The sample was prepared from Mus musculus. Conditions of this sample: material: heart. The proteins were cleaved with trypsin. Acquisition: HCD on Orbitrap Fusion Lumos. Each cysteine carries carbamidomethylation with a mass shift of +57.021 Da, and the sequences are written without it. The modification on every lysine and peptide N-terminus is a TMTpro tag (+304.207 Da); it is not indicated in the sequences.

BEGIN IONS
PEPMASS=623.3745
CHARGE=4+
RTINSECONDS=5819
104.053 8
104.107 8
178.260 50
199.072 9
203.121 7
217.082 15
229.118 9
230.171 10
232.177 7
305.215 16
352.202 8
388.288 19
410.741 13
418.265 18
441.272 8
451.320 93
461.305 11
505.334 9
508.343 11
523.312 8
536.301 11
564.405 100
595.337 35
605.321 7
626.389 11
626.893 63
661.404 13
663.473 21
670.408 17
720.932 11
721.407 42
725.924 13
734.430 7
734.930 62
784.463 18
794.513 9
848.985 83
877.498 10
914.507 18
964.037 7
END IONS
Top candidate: SLSEVKSEVEMVIK
Certainty: 0.99
Modifications: only the fixed ones
Elemental formula: C92[13C]21H195N19[15N]6O33S
Mass error: +3.7 ppm
Matched intensity: 70%
Bond coverage: 10 of 13
Organism: Mus musculus
Observed mass: 2489.469 Da
Residues whose order the peaks leave open: S1-L2, S3-E4, V5-K6
Annotation: 564.405 (y2), 451.320 (y1), 848.985 (b10^2), 626.893 (b6^2), 734.930 (b8^2), 721.407 (b4), 663.473 (y3), 914.507 (b11^2), 784.463 (b9^2), 670.408 (b7^2), 305.215 (tag ion), 217.082 (internal SE), 725.924 (b8-18^2), 661.404 (b7-18^2), 199.072 (internal SE-18), 229.118 (internal EV), 794.513 (y4), 505.334 (b2), 104.053 (immonium M), 964.037 (b12^2)